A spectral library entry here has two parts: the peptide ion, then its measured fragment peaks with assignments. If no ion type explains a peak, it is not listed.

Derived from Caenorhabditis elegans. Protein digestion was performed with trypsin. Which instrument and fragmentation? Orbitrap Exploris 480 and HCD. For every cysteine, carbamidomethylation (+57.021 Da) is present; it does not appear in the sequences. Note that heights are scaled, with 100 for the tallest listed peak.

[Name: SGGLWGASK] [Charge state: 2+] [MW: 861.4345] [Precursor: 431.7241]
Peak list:
(548.280, 100) (y5+);
(202.081, 56) (b3+);
(362.201, 53) (y4+);
(145.060, 51) (b2+);
(718.384, 44) (y7+);
(159.091, 31) (imm. W);
(775.404, 29) (y8+);
(234.144, 25) (y2+);
(129.102, 23) (y1-H2O+);
(147.113, 22) (y1+);
(287.171, 20) (y3-H2O+);
(305.180, 17) (y3+);
(130.086, 9) (y1-NH3+);
(216.134, 7) (y2-H2O+);
(315.166, 6) (b4+)
$$$$
Assignment confidence: firm

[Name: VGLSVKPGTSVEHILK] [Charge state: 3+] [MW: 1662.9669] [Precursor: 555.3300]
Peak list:
(129.102, 100) (a2+);
(503.293, 92) (y14+++);
(1080.599, 88) (y10+);
(782.952, 55) (y15++);
(157.096, 26) (b2+);
(754.439, 25) (y14++);
(698.402, 24) (y13++ M+1);
(697.899, 23) (y13++);
(604.850, 22) (y11++);
(339.201, 13) (b4-H2O+);
(258.143, 13) (int(GLS));
(540.801, 11) (y10++);
(147.112, 11) (y1+);
(260.195, 10) (y2+);
(774.449, 9) (y15-NH3++);
(240.132, 8) (int(GLS-H2O));
(639.374, 8) (y5+);
(654.380, 7) (y12++);
(1062.593, 7) (y10-H2O+);
(1208.701, 6) (y11+);
(270.178, 6) (b3+);
(357.212, 6) (b4+);
(773.947, 6) (y15-H2O++);
(983.561, 5) (y9+);
(130.086, 5) (y1-NH3+);
(926.529, 4) (b10+);
(738.447, 4) (b8+);
(510.336, 4) (y4+);
(373.275, 4) (y3+);
(369.728, 4) (b8++);
(646.362, 4) (b13++)
$$$$
Assignment confidence: firm